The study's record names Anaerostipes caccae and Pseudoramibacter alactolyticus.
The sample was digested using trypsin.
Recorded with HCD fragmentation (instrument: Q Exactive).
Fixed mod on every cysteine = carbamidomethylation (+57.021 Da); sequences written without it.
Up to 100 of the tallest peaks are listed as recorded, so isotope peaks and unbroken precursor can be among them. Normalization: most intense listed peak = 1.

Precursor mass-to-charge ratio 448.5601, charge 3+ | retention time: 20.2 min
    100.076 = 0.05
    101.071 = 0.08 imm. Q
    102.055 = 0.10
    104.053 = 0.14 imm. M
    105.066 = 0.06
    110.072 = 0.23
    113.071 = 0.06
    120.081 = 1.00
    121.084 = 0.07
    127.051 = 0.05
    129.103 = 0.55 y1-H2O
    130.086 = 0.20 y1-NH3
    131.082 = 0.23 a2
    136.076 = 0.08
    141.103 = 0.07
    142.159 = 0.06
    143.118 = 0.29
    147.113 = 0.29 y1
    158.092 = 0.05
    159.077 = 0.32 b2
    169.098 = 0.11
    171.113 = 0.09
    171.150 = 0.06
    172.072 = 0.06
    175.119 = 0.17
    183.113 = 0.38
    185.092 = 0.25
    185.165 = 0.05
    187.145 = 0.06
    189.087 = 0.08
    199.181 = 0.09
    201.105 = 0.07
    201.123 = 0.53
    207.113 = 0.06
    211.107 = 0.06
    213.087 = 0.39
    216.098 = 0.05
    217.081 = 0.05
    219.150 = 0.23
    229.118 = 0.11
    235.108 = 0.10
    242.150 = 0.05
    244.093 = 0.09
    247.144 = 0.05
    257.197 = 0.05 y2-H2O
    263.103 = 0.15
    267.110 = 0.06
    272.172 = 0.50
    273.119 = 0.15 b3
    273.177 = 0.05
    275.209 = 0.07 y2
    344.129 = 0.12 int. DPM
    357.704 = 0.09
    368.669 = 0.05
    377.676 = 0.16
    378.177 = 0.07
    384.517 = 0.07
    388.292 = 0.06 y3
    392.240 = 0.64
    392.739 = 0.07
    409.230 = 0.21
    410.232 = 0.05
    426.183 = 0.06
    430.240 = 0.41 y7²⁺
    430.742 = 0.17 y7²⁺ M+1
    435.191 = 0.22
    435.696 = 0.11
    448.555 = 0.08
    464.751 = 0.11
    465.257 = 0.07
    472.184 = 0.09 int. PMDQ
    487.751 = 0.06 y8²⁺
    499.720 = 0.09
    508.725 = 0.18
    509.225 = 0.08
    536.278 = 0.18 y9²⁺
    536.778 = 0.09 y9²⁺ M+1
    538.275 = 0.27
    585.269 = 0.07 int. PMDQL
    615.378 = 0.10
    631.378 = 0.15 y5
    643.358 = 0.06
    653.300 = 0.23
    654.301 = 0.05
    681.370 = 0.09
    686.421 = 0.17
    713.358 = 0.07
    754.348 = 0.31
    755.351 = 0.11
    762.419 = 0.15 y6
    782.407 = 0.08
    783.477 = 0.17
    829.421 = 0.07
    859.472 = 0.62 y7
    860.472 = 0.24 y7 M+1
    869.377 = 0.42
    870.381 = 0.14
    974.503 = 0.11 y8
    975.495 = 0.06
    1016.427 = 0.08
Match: TGNPDPMDQLKK (prob. 99%)
Chemical formula: C56H94N16O20S | Precursor mass error: +2.5 ppm | Explained intensity: 29% | Bonds covered: 9 of 11 | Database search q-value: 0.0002 | Taxon: Anaerostipes caccae | Observed mass: 1342.658 Da
Likely co-fragmented peptide: EVVFDTDEHPR/3 at m/z 448.55, with 175.119 y1, 229.118 b2, 272.172 y2, 409.230 y3, 538.275 y4, 653.300 y5, 754.348 y6, 869.377 y7